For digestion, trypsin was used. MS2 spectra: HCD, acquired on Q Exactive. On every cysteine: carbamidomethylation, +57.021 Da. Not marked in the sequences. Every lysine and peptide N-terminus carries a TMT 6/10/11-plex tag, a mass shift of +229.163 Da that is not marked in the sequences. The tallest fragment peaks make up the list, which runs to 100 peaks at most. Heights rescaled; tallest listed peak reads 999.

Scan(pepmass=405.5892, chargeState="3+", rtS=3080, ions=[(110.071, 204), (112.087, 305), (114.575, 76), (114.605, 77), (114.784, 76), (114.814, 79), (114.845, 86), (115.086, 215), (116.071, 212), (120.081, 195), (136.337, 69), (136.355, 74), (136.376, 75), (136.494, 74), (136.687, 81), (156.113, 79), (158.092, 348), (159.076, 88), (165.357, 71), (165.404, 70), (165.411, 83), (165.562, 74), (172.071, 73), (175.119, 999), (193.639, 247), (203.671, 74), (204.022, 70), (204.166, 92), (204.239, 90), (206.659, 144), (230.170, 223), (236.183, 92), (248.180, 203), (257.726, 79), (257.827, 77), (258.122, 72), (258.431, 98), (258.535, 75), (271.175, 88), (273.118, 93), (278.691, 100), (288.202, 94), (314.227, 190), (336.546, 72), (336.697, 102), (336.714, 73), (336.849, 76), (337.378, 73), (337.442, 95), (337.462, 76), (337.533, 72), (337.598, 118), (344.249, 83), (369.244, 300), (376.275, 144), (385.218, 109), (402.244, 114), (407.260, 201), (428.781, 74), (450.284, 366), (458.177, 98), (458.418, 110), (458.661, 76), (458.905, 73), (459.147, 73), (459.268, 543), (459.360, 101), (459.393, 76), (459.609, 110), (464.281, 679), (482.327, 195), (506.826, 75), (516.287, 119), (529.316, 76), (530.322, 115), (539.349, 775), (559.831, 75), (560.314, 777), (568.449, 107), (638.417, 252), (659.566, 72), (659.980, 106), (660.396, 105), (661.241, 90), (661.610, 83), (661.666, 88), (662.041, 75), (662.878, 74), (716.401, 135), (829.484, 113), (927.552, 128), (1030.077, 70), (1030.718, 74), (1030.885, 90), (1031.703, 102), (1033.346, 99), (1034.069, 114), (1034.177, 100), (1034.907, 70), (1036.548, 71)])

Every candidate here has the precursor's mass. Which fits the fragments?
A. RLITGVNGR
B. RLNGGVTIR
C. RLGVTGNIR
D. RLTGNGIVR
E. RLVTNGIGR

(C)

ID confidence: high, 99%
Interpreted peaks: 112.09 is imm R-NH3, 158.09 is y1-NH3, 159.08 is int(TG), 172.07 is int(GN), 175.12 is y1, 193.64 is b1^2, 230.17 is cleaved tag, 271.18 is y2-NH3, 273.12 is int(TGN), 278.69 is b3^2, 288.20 is y2, 385.22 is y3-NH3, 402.24 is y3, 407.26 is b6^2, 459.27 is y4, 464.28 is b7^2, 482.33 is b2-NH3, 539.35 is b3-NH3, 560.31 is y5, 638.42 is b4-NH3, 716.40 is y7, 829.48 is y8, 927.55 is b7